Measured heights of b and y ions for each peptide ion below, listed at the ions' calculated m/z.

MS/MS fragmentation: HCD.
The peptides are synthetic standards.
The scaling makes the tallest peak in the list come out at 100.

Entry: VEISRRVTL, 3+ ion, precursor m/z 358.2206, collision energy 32
132.10; 17 [y_1]
229.12; 5 [b_2]
233.15; 8 [y_2]
366.23; 47 [y_6 2+]
371.22; 6 [b_6 2+]
422.77; 54 [y_7 2+]
487.29; 100 [y_8 2+]

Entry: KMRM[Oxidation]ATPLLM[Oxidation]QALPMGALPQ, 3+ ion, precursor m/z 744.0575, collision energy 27
147.08; 30 [y_1]
244.13; 100 [y_2]
357.21; 11 [y_3]
368.19; 1 [b_6 2+]
667.34; 4 [b_11 2+]
702.86; 5 [b_12 2+]
713.37; 5 [y_7]
759.40; 17 [b_13 2+]
901.96; 4 [b_16 2+]
937.48; 20 [b_17 2+]
986.01; 6 [y_18 2+]
994.02; 35 [b_18 2+]
1042.55; 6 [b_19 2+]
1517.80; 3 [b_13]

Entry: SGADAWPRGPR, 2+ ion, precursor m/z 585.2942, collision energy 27
145.06; 3 [b_2]
175.12; 11 [y_1]
216.10; 4 [b_3]
272.17; 3 [y_2]
291.68; 5 [y_5 2+]
329.19; 5 [y_3]
331.12; 3 [b_4]
384.72; 6 [y_6 2+]
402.16; 6 [b_5]
420.24; 100 [y_7 2+]
477.75; 4 [y_8 2+]
582.35; 8 [y_5]
588.24; 6 [b_6]
841.40; 3 [b_8]
995.47; 3 [b_10]

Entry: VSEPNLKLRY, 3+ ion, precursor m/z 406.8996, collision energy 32
182.08; 1 [y_1]
187.11; 3 [b_2]
290.18; 1 [y_4 2+]
338.18; 5 [y_2]
346.73; 1 [y_5 2+]
403.75; 10 [y_6 2+]
451.27; 15 [y_3]
452.27; 100 [y_7 2+]
516.80; 1 [y_8 2+]
560.31; 8 [y_9 2+]
579.36; 21 [y_4]
692.45; 16 [y_5]
806.49; 15 [y_6]
903.54; 30 [y_7]

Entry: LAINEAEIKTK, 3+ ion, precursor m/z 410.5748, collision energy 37
147.11; 44 [y_1]
185.13; 100 [b_2]
245.17; 5 [y_4 2+]
248.16; 65 [y_2]
376.26; 74 [y_3]
466.76; 9 [y_8 2+]
489.34; 62 [y_4]
618.38; 44 [y_5]
689.42; 75 [y_6]
818.46; 31 [y_7]
932.50; 55 [y_8]